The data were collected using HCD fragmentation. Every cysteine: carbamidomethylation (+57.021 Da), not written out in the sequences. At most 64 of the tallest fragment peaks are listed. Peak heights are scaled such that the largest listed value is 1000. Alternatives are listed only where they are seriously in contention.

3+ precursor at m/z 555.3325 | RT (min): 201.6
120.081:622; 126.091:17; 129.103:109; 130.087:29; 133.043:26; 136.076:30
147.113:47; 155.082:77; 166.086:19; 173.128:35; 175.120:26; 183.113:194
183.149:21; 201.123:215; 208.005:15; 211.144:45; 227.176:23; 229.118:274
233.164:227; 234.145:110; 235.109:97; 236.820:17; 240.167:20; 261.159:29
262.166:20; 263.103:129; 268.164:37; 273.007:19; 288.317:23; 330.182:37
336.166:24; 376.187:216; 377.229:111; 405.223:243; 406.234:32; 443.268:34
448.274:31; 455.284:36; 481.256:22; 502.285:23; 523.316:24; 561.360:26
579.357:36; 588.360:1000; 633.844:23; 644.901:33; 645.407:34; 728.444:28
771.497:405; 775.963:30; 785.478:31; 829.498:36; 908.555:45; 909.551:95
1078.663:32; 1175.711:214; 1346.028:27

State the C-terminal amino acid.
It is lysine (K).

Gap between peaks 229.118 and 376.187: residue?
The spacing of 147.069 matches phenylalanine (F), whose residue mass is 147.068.

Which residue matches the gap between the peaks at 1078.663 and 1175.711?
It works out to 97.048, which fits proline (P) (residue mass 97.053).

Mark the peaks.
147.113	y1 +K
234.145	y2 +S
448.274	y4 +TL
561.360	y5 +L
771.497	y7 +PI
908.555	y8 +H
1078.663	y10 +GL
1175.711	y11 +P
588.360	y11++
644.901	y12++ +I
229.118	b2 +LD
376.187	b3 +F
129.103	y1-H2O
130.087	y1-NH3
579.357	y11-H2O++
201.123	a2
155.082	internal-PG
183.149	internal-IP-CO
211.144	internal-IP
227.176	internal-IL
233.164	internal-FI-CO
235.109	internal-DF-CO
261.159	internal-FI
263.103	internal-DF
268.164	internal-IPG
405.223	internal-PGLH
120.081	Imm-F
645.407	y12++ isotope

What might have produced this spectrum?
1. LDFIPGLHPILTLSK	0.99

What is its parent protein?
Leptin (LEP, P41159), residues 60 to 74.

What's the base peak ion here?
The peak at m/z 588.360 is assigned to y11++, which represents the last 11 residues (PGLHPILTLSK), charge 2+.